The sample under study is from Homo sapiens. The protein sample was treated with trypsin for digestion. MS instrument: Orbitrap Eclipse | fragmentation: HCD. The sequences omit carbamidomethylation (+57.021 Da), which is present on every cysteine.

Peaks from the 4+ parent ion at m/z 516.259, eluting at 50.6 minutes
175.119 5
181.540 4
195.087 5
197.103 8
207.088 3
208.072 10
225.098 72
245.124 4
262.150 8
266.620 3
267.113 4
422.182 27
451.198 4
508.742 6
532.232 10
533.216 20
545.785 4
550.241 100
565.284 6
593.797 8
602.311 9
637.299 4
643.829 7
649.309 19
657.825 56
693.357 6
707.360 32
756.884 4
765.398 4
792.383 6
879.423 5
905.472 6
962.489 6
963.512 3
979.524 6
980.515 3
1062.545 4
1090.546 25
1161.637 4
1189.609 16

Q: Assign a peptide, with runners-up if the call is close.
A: SHPEVSIEHLGQVVQCSR - 99%

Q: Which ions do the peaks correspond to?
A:
550.241,y_4
225.098,b_2
657.825,b_12^2
707.360,b_13^2
422.182,y_3
533.216,y_4-17
649.309,y_5
532.232,y_4-18
593.797,b_11^2
197.103,a_2
262.150,y_2
565.284,b_10^2
508.742,b_9^2
175.119,y_1
879.423,b_8
267.113,y_4-17^2
637.299,b_6
245.124,y_2-17
451.198,b_4
207.088,b_2-18
266.620,y_4-18^2

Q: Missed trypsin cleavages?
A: Missed cleavages: none.